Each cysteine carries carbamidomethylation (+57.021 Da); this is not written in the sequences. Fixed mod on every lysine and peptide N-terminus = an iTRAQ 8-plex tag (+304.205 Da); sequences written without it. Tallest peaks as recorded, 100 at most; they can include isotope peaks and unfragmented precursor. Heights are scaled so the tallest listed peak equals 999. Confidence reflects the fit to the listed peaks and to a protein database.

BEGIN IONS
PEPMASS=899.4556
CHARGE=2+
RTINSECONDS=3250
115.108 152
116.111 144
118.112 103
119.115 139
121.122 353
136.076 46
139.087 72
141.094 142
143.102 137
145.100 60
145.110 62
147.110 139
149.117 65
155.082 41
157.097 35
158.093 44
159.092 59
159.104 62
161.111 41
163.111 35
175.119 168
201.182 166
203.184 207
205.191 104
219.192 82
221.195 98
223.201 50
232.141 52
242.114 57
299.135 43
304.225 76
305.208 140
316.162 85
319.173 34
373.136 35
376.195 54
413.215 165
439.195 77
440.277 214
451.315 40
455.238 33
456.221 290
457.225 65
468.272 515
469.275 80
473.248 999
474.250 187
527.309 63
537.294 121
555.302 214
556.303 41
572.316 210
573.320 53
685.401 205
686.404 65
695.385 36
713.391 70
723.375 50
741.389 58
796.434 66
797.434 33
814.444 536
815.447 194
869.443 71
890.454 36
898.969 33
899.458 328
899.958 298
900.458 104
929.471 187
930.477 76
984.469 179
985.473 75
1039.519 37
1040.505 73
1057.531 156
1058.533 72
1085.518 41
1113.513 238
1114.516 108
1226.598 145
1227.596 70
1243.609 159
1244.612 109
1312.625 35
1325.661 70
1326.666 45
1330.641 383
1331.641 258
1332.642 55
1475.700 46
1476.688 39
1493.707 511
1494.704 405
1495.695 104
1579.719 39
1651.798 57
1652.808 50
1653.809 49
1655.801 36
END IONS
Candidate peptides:
  YSWQDEIVPGSGR (0.99)
PTMs: only the fixed ones | Molecular formula: C73[13C]7H120N21[15N]O25 | Error: -1.9 ppm | Matched intensity: 69%
Fragment ions:
- y1+, 175.119
- y2+, 232.141
- y3+, 319.173
- y4+, 376.195
- y5+, 473.248
- y6+, 572.316
- y7+, 685.401
- y8+, 814.444
- y9+, 929.471
- y10+, 1057.531
- y11+, 1243.609
- y12+, 1330.641
- b1+, 468.272
- b3+, 741.389
- b4+, 869.443
- b5+, 984.469
- b6+, 1113.513
- b7+, 1226.598
- b8+, 1325.661
- y1-NH3+, 158.093
- y5-H2O+, 455.238
- y5-NH3+, 456.221
- y8-H2O+, 796.434
- y10-H2O+, 1039.519
- y10-NH3+, 1040.505
- y12-H2O+, 1312.625
- b2-H2O+, 537.294
- b3-H2O+, 723.375
- a2+, 527.309
- a3+, 713.391
- a6+, 1085.518
- parent-H2O++, 890.454
- parent++, 899.458
- PG internal, 155.082
- PGS internal, 242.114
- PGSG internal, 299.135
- QDE internal, 373.136
- imm. Y, 136.076
- imm. W, 159.092
- reporter, 115.108
- reporter, 116.111
- reporter, 118.112
- reporter, 119.115
- reporter, 121.122
- y5-NH3+ 13C, 457.225
- b1+ 13C, 469.275
- y5+ 13C, 474.250
- y6+ 13C, 573.320
- y7+ 13C, 686.404
- y8-H2O+ 13C, 797.434
- y8+ 13C, 815.447
- parent++ 13C, 899.958
- parent++ 13C2, 900.458
- y9+ 13C, 930.477
- b5+ 13C, 985.473
- y10+ 13C, 1058.533
- b6+ 13C, 1114.516
- b7+ 13C, 1227.596
- y11+ 13C, 1244.612
- b8+ 13C, 1326.666
- y12+ 13C, 1331.641
- y12+ 13C2, 1332.642

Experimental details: Sample organism: Sus scrofa domesticus. Protein digestion was performed with trypsin. Setup: Orbitrap Fusion, HCD.